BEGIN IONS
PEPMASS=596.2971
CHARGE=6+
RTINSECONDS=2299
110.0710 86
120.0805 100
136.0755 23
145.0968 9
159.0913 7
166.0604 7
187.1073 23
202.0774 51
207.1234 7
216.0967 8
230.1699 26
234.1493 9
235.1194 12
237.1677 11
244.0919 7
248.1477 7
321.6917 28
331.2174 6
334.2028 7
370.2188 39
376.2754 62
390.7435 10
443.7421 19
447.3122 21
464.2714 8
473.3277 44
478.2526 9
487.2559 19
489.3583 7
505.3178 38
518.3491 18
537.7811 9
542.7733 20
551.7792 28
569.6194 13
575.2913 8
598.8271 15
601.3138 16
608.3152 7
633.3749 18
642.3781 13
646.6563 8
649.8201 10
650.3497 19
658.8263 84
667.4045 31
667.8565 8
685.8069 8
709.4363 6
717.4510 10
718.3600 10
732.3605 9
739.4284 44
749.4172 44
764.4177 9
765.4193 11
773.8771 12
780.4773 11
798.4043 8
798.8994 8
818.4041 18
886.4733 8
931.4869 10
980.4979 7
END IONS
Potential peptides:
* [TMT6plex]-SFWVHSEVDFTADVQDFHSQLEPHEK[TMT6plex] | 99%
Modified residues: a TMT 6/10/11-plex tag on the N-terminus and a TMT 6/10/11-plex tag on K26
Precursor mass error: -0.7 ppm
Share of listed intensity explained: 67%
Residues the ladder does not order: S1-F2, T11-A12, D16-H18, S19-E22
Annotation: 110.07 [Imm-H], 120.08 [Imm-F], 159.09 [Imm-W], 207.12 [internal PH-CO], 216.10 [internal SQ], 230.17 [cleaved tag], 235.12 [internal PH], 244.09 [internal QD], 321.69 [y3²⁺], 370.22 [y4²⁺], 376.28 [y1], 443.74 [b5²⁺], 464.27 [b2], 478.25 [b6-H2O²⁺], 487.26 [b6²⁺], 505.32 [y2], 542.77 [b7-H2O²⁺], 551.78 [b7²⁺], 575.29 [y12³⁺], 598.83 [y8²⁺], 601.31 [b8²⁺], 608.32 [y13³⁺], 642.38 [y3], 646.66 [y14³⁺], 649.82 [b9-H2O²⁺], 650.35 [b3], 658.83 [b9²⁺], 732.36 [b10²⁺], 739.43 [y4], 749.42 [b4], 773.88 [b11-H2O²⁺], 798.40 [y11²⁺], 798.90 [y11²⁺ M+1], 818.40 [b12²⁺], 886.47 [b5]

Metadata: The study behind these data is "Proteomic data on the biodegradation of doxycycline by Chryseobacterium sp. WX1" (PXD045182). Sample source (organism): Chryseobacterium sp. P567. Conditions of this sample: strain: WX1; material: cells; time: 24 h; medium: doxycycline degradation medium. Cleaved with trypsin. The fragmentation method was HCD, and the measurements were made on Orbitrap Exploris 480.